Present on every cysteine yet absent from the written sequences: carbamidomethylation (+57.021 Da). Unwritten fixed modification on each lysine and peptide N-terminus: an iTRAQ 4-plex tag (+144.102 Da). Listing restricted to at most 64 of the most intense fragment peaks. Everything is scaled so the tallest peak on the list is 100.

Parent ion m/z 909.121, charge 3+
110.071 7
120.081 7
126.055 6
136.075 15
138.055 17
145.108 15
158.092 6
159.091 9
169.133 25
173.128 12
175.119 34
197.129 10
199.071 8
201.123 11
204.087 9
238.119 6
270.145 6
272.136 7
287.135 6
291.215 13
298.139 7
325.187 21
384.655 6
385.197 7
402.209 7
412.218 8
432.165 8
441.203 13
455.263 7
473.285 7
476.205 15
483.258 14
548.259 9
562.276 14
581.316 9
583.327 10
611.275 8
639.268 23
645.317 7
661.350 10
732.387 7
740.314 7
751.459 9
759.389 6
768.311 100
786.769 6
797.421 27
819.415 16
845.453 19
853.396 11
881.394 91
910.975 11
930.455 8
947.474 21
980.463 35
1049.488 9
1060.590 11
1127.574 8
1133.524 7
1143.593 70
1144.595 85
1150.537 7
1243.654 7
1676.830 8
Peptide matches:
1. GNCYELVSTVDTVPVQSAVLCNR - almost certain
Modifications: only the fixed ones
Intensity explained: 71%
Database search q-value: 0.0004
Protein's organism: Mus musculus
Observed mass: 2724.341 Da
Interpreted peaks: 136.075 Y immonium, 145.108 cleaved tag, 158.092 y1-NH3, 169.133 int(VP-CO), 173.128 int(TV-CO), 175.119 y1, 197.129 int(VP), 201.123 int(TV), 272.136 y2-NH3, 287.135 int(QSA), 325.187 int(PVQ), 412.218 int(PVQS), 432.165 y3-NH3, 476.205 b3, 483.258 int(PVQSA), 562.276 y4, 611.275 a4, 639.268 b4, 661.350 y5, 732.387 y6, 740.314 a5, 768.311 b5, 819.415 y7, 853.396 a6, 881.394 b6, 930.455 y8-NH3, 947.474 y8, 980.463 b7, 1049.488 b8-H2O, 1143.593 y10, 1144.595 y10 13C, 1150.537 b9-H2O

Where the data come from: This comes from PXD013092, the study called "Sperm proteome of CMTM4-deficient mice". Taxon: Mus musculus. The sample: material: sperm; itraq mix: Cmtm4 knockout and wild type. For digestion, trypsin was used. Acquired on Q Exactive.